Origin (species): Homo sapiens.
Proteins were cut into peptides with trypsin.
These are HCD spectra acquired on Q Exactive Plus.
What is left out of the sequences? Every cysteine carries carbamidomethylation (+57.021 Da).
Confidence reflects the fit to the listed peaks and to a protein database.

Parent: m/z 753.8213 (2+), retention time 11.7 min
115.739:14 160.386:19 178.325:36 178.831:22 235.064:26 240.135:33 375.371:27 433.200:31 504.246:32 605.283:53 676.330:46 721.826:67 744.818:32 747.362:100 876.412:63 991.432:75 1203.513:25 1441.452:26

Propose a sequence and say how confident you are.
{"(-17.03)-QKEM(+15.99)DEAATAEER": "99%"}

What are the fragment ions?
  433.200 y3
  504.246 y4
  605.283 y5
  676.330 y6
  747.362 y7
  876.412 y8
  991.432 y9
  240.135 b2
  1203.513 y11-CH4SO
  721.826 precursor-CH4SO++
  744.818 precursor-H2O++

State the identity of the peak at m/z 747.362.
That's y7 at m/z 747.362, in other words the last 7 residues (AATAEER), charge 1+.